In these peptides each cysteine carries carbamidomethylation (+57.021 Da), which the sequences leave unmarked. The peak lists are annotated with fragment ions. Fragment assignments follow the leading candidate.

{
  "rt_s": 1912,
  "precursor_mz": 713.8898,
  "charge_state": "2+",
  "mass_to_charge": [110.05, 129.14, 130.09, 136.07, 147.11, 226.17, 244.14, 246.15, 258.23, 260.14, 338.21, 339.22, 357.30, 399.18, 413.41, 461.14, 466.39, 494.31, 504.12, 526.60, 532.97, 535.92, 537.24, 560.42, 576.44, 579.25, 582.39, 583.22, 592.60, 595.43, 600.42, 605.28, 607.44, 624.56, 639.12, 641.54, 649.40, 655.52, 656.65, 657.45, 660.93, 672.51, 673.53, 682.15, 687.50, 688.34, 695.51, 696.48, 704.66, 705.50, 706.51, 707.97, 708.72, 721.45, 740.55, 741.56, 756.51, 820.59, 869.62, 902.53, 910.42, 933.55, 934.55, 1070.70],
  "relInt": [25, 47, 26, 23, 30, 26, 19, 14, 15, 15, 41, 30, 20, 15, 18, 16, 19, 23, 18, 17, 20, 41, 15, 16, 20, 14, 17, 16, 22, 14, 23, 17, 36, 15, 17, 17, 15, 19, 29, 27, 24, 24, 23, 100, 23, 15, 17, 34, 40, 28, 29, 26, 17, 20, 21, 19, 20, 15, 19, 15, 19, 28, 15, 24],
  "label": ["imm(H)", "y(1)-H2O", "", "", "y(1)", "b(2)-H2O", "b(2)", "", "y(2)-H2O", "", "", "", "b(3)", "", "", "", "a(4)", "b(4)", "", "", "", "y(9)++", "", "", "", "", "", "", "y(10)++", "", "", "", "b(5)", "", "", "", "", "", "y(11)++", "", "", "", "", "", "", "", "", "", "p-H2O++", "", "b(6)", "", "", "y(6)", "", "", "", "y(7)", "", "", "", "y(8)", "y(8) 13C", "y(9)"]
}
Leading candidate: DKLHLVM(ox)INAEK 99%
Modifications: oxidation on M7 | Theoretical neutral mass: 1425.7650 Da | Mass error: +0.0 ppm | Share of listed intensity explained: 35% | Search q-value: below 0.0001 | Protein: Thioredoxin, putative (TGME49_209950, A0A125YN61) | Protein's organism: Toxoplasma gondii | Precursor neutral mass: 1425.765 Da

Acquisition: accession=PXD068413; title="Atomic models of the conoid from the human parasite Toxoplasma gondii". This sample is of Toxoplasma gondii origin. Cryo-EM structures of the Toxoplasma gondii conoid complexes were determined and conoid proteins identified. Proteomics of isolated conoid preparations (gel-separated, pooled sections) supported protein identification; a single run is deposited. Protease used: trypsin. For these measurements the instrument was Orbitrap Eclipse. Fragment m/z values are accurate only to about 0.5.